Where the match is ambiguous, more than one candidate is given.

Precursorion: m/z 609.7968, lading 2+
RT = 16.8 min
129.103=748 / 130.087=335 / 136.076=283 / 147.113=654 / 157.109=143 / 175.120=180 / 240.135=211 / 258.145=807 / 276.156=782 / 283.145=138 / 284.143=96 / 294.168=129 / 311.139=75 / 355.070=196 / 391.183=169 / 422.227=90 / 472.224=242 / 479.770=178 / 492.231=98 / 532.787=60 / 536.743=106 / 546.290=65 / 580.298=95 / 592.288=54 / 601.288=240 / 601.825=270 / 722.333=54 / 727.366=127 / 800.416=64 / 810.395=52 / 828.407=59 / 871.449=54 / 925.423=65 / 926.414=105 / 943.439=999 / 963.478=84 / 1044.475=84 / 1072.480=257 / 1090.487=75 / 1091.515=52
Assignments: y1-H2O (129.103); y1-NH3 (130.087); y1 (147.113); y2-H2O (258.145); y2 (276.156); b2 (294.168); y3 (391.183); b3 (422.227); b8++ (472.224); y4 (492.231); b9++ (536.743); b5 (580.298); precursor-NH3++ (601.288); y6-H2O (722.333); b6 (727.366); a7 (800.416); b7-H2O (810.395); b7 (828.407); y8 (925.423); b8-NH3 (926.414); b8 (943.439); y9-H2O (1044.475); b9 (1072.480)
Best candidate: RHQGTFTDEK
How sure: very strong
Alternative assignments: none close
Source protein: SWI/SNF complex subunit SMARCC1 (Smarcc1, P97496)

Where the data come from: The origin of the sample is Mus musculus. Sample conditions: material: nuclear extract; extract: GFP-trap immunoprecipitate. Enzyme: trypsin. Fragment spectra were generated by HCD and measured on Q Exactive HF-X.